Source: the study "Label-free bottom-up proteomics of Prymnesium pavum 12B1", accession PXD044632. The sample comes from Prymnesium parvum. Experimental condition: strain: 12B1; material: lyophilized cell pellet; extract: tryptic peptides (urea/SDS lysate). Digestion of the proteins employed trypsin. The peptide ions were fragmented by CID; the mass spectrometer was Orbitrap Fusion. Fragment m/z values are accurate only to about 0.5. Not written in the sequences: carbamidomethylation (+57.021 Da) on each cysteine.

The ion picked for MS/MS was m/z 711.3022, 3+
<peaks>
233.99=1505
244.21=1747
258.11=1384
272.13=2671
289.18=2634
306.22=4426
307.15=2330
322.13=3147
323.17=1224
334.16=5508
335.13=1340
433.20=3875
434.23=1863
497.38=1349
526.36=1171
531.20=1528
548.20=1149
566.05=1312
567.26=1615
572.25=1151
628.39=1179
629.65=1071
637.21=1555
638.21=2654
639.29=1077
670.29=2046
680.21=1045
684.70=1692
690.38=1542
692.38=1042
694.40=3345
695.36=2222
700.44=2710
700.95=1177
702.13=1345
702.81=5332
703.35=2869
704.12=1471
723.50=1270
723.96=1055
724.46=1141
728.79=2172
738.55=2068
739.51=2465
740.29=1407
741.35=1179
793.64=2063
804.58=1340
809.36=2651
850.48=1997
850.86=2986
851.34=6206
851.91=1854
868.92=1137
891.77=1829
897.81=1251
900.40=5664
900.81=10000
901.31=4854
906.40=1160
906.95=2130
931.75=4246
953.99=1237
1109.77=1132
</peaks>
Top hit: WFVDEEANKGM[Oxidation]ATAEDM[Oxidation]R
ID confidence: 0.99
Mods: oxidation on M11 and oxidation on M17
Elemental formula: C89H134N24O33S2
Theoretical neutral mass: 2130.8987 Da
Error: -6.5 ppm
Explained intensity: 21%
Backbone bonds with an ion: 7 of 17
Identified fragments: y2 at 322.13; y5 at 637.21; y7 at 809.36; y11++ at 628.39; y13++ at 728.79; y15++ at 850.48; b2 at 334.16; b3 at 433.20; b13-H2O++ at 739.51; a2 at 306.22; b4 or y4-H2O at 548.20